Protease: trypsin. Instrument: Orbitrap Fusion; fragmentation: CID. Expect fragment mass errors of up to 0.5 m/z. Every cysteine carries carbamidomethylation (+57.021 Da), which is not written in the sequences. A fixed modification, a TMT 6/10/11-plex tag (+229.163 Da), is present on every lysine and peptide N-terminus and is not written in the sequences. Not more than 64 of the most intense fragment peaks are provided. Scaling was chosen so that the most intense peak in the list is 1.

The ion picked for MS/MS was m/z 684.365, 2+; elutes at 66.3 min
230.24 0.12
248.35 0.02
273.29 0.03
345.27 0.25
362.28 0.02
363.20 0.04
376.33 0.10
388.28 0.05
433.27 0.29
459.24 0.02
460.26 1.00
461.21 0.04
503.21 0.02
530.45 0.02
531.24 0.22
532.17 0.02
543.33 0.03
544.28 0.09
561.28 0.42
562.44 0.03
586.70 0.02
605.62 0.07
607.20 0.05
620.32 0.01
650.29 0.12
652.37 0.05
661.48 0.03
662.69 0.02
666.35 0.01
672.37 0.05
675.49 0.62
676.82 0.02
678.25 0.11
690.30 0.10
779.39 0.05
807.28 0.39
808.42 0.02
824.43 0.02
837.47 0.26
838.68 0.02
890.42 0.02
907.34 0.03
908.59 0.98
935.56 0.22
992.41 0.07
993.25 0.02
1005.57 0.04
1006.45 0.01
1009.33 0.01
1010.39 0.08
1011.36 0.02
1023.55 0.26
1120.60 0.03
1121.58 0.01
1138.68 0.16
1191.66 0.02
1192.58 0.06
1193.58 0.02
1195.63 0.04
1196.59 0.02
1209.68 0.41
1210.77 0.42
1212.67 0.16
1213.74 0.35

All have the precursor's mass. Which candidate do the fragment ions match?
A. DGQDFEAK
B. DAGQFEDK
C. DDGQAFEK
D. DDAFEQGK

Answer: D
b and y ions matched in the spectrum: 7 for A, 5 for B, 8 for C and 14 for D.

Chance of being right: 99%
Interpreted peaks: [(460.26, "b2"), (908.59, "y6"), (675.49, "p-18^2"), (561.28, "y3"), (807.28, "b5"), (433.27, "y2"), (1023.55, "y7"), (837.47, "y5"), (345.27, "b1"), (531.24, "b3"), (935.56, "b6"), (650.29, "a4"), (678.25, "b4"), (690.30, "y4"), (376.33, "y1"), (544.28, "y3-17"), (992.41, "b7"), (672.37, "y4-18"), (779.39, "a5"), (1005.57, "y7-18"), (461.21, "b2 isotope"), (543.33, "y3-18"), (562.44, "y3 isotope"), (907.34, "a6"), (808.42, "b5 isotope"), (993.25, "b7 isotope"), (532.17, "b3 isotope")]